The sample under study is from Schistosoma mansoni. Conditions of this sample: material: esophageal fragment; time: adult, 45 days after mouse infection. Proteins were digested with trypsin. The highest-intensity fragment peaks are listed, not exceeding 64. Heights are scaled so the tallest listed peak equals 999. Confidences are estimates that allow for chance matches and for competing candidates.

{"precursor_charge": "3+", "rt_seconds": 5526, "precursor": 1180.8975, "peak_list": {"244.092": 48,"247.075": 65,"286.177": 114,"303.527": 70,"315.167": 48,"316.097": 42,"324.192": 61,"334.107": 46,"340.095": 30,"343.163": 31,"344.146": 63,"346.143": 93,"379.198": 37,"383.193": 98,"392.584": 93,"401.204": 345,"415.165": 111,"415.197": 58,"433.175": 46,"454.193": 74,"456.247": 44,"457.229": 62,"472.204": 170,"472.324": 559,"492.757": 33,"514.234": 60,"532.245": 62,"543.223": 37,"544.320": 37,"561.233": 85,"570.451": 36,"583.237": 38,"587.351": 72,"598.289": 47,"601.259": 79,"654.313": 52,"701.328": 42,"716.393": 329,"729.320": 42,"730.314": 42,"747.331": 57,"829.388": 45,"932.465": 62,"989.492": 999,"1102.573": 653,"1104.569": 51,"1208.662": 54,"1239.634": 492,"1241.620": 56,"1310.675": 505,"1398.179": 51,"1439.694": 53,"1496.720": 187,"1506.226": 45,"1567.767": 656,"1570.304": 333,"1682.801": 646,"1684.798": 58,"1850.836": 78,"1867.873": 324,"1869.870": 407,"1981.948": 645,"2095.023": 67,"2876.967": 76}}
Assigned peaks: 244.092 internal-QD, 247.075 internal-DM, 286.177 b3, 315.167 internal-SQV, 316.097 internal-DMS-H2O, 334.107 internal-DMS, 343.163 internal-QDV, 344.146 internal-DVE, 346.143 internal-VDM, 383.193 b4-H2O, 401.204 b4, 415.197 internal-LWD, 433.175 internal-VDMS, 457.229 internal-DVEI, 472.204 internal-VEQD, 472.324 y4, 514.234 b5-H2O, 532.245 b5, 587.351 y5, 601.259 b6-H2O, 716.393 y6, 729.320 b7-H2O, 730.314 b7-NH3, 747.331 b7, 829.388 b8-NH3, 932.465 y8, 989.492 y9, 1102.573 y10, 1239.634 y11, 1310.675 y12, 1439.694 y13, 1496.720 y14, 1567.767 y15, 1682.801 y16, 1850.836 y17-H2O, 1981.948 y18, 2095.023 y19
Suggested sequence: SVVDMSQVEQDVEILWDAGEAHLGTDEDAIIR
Posterior probability: 0.99
PTMs: none
Molecular formula: C151H238N40O56S
Calculated mass: 3539.6726 Da
Mass error: -0.5 ppm
Bonds covered: 18 of 31
Source protein: Annexin (A0A3Q0KHN3)
Protein positions: 198-229
Precursor neutral mass: 3539.671 Da
Order taken from the database: S1-V3, S6-Q7, V8-E13, L15-W16, T25-D26, A29-R32